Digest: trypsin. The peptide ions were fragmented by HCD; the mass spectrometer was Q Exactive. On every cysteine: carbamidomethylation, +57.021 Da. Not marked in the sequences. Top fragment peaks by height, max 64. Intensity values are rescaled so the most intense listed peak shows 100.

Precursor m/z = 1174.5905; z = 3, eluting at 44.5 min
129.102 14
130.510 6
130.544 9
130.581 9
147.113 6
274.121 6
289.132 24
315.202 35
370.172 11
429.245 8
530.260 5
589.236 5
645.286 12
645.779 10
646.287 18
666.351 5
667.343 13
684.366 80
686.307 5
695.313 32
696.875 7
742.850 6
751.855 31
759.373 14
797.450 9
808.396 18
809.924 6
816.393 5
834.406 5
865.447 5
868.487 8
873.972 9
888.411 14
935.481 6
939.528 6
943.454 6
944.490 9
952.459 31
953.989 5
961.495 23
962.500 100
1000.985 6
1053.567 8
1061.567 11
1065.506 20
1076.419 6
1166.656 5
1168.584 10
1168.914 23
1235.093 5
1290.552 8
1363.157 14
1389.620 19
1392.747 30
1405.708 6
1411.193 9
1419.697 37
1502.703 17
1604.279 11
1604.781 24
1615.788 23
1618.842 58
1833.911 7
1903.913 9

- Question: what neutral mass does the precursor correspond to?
  (m/z − 1.00728) × 3 = 3520.750 Da.

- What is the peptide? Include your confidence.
  ECYQSHRDTIVLLCKPEPELNAAIPSANPAK
Est. probability: 99%

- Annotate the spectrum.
  129.102,y1-H2O
147.113,y1
274.121,internal LC
289.132,internal CK
315.202,y3
370.172,internal PSAN
429.245,y4
589.236,b9 2+
645.779,b10 2+
666.351,y7-H2O
667.343,y7-NH3
684.366,y7
686.307,b11-H2O 2+
695.313,b11 2+
696.875,y14 2+
742.850,b12-H2O 2+
751.855,b12 2+
797.450,y8
808.396,b13 2+
809.924,y16 2+
868.487,y9
873.972,y17 2+
888.411,b14 2+
939.528,y10
943.454,b15-H2O 2+
952.459,b15 2+
953.989,y18 2+
1000.985,b16 2+
1053.567,y11
1065.506,b17 2+
1076.419,b8
1166.656,y12
1168.584,parent-H2O 3+
1168.914,parent-NH3 3+
1235.093,b20 2+
1290.552,b10
1363.157,b23 2+
1389.620,b11
1392.747,y14
1411.193,b24-NH3 2+
1419.697,b24 2+
1502.703,b12
1604.279,b28 2+
1604.781,b28 2+ isotope
1615.788,b13
1618.842,y16
1903.913,b15

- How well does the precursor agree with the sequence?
  Error +1.5 ppm vs. calculated m/z 1174.5887.

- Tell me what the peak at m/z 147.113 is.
  mz=147.113; ion=y1; description=the last residue (K), charge 1+